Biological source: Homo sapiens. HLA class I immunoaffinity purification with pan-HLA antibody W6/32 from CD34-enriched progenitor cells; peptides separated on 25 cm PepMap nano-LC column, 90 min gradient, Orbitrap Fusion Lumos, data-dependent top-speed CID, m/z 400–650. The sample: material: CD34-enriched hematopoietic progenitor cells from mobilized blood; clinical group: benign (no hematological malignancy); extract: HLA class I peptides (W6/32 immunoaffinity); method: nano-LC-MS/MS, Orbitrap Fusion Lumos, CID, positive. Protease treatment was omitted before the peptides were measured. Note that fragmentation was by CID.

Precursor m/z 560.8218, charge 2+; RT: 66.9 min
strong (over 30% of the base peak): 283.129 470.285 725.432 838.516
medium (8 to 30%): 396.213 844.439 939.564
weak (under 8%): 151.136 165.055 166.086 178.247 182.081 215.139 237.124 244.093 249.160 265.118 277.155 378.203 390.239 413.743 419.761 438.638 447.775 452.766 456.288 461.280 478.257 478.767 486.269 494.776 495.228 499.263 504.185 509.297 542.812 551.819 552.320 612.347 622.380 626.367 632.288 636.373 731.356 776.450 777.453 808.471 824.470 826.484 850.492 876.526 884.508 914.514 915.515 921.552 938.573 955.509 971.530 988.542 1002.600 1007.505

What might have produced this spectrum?
NRLDLLITY
Reliability: confident
Other contenders: none

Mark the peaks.
182.081 [y1] | 215.139 [IT internal] | 265.118 [y2-H2O] | 283.129 [y2] | 378.203 [y3-H2O] | 396.213 [y3] | 419.761 [b7 2+] | 461.280 [b8-H2O 2+] | 470.285 [b8 2+] | 499.263 [b4] | 509.297 [y4] | 551.819 [precursor-H2O 2+] | 612.347 [b5] | 622.380 [y5] | 725.432 [b6] | 838.516 [b7] | 850.492 [y7] | 921.552 [b8-H2O] | 939.564 [b8]

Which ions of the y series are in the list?
y1, y2, y3, y4, y5 and y7.

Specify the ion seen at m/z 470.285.
For m/z 470.285, the assignment is b8 2+: the first 8 residues (NRLDLLIT), charge 2+.